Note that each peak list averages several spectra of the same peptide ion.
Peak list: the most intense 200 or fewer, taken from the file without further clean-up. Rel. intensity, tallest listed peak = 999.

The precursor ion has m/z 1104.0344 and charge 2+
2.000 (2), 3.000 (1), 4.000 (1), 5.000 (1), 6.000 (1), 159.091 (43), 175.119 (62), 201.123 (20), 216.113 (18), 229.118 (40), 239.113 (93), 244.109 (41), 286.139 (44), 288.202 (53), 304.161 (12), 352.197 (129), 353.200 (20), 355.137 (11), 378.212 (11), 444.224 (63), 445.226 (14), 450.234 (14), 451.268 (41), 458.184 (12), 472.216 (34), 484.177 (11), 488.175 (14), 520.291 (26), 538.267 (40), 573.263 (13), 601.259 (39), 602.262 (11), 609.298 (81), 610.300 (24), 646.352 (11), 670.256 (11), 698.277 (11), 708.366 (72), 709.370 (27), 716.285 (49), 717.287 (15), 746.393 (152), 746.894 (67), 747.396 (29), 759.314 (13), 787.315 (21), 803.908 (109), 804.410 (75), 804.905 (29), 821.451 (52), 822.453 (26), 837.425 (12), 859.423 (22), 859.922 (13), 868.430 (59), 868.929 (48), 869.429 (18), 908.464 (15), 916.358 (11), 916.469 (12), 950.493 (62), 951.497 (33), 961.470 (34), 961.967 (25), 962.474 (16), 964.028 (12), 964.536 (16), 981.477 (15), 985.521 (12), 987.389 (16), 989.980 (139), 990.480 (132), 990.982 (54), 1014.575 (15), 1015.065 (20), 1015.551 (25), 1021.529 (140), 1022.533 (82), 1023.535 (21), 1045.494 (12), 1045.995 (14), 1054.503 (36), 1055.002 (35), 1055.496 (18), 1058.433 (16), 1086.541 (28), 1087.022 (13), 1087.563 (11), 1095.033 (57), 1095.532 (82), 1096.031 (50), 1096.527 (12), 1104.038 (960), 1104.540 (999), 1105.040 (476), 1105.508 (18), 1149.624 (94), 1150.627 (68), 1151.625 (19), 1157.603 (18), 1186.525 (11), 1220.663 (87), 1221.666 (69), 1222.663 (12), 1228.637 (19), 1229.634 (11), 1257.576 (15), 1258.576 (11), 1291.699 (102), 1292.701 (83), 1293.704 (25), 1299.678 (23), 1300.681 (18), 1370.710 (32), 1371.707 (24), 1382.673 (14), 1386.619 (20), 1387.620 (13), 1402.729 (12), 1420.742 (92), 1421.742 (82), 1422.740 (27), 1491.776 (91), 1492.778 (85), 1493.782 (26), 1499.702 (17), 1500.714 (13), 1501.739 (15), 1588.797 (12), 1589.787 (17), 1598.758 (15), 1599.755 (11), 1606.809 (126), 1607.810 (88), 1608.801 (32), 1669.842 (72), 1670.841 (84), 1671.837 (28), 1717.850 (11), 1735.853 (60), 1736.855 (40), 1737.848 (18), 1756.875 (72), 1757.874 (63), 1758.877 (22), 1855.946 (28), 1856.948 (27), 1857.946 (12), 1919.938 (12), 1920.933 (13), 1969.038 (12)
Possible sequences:
1. VEGWEN[Deamidated]AEAAKAEIVASFER [0.99]
Modified residues: deamidation on N6
Calculated mass: 2206.0542 Da
Protein: Inorganic pyrophosphatase (ppa, P0A7A9)
Protein positions: 153-172
Residues whose order the peaks leave open: S17-F18
Peak labels: 159.091 = immonium W, 175.119 = y1, 201.123 = a2, 216.113 = internal-GW-CO, 229.118 = b2, 244.109 = internal-GW, 286.139 = b3, 304.161 = y2, 444.224 = a4, 445.226 = a4 M+1, 472.216 = b4, 488.175 = internal-GWEN[Deamidated], 538.267 = y4, 573.263 = a5, 601.259 = b5, 602.262 = b5 M+1, 609.298 = y5, 610.300 = y5 M+1, 646.352 = y12(2+), 698.277 = b6-H2O, 708.366 = y6, 709.370 = y6 M+1, 716.285 = b6, 717.287 = b6 M+1, 746.393 = y14(2+), 746.894 = y14(2+) M+1, 747.396 = y14(2+) M+2, 787.315 = b7, 803.908 = y15(2+), 804.410 = y15(2+) M+1, 804.905 = y15(2+) M+2, 821.451 = y7, 822.453 = y7 M+1, 859.423 = y16-H2O(2+), 859.922 = y16-H2O(2+) M+1, 868.430 = y16(2+), 868.929 = y16(2+) M+1, 869.429 = y16(2+) M+2, 916.358 = b8, 950.493 = y8, 951.497 = y8 M+1, 961.470 = y17(2+), 961.967 = y17(2+) M+1, 962.474 = y17(2+) M+2, 981.477 = y18-NH3(2+), 989.980 = y18(2+), 990.480 = y18(2+) M+1, 990.982 = y18(2+) M+2, 1021.529 = y9, 1022.533 = y9 M+1, 1023.535 = y9 M+2, 1045.494 = y19-H2O(2+), 1045.995 = y19-H2O(2+) M+1, 1054.503 = y19(2+), 1055.002 = y19(2+) M+1, 1055.496 = y19(2+) M+2, 1058.433 = b10, 1095.033 = p-H2O(2+), 1095.532 = p-H2O(2+) M+1, 1096.031 = p-H2O(2+) M+2, 1096.527 = p-H2O(2+) M+3, 1104.038 = p(2+), 1104.540 = p(2+) M+1, 1105.040 = p(2+) M+2, 1149.624 = y10, 1150.627 = y10 M+1, 1151.625 = y10 M+2, 1186.525 = b11, 1220.663 = y11, 1221.666 = y11 M+1, 1222.663 = y11 M+2, 1257.576 = b12, 1258.576 = b12 M+1, 1291.699 = y12, 1292.701 = y12 M+1, 1293.704 = y12 M+2, 1386.619 = b13, 1387.620 = b13 M+1, 1402.729 = y13-H2O, 1420.742 = y13, 1421.742 = y13 M+1, 1422.740 = y13 M+2, 1491.776 = y14, 1492.778 = y14 M+1, 1493.782 = y14 M+2, 1499.702 = b14, 1500.714 = b14 M+1, 1501.739 = b14 M+2, 1588.797 = y15-H2O, 1589.787 = y15-NH3, 1598.758 = b15, 1599.755 = b15 M+1, 1606.809 = y15, 1607.810 = y15 M+1, 1608.801 = y15 M+2, 1717.850 = y16-H2O, 1735.853 = y16, 1736.855 = y16 M+1, 1737.848 = y16 M+2

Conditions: The sample was prepared from Escherichia coli. Precursors were fragmented using HCD.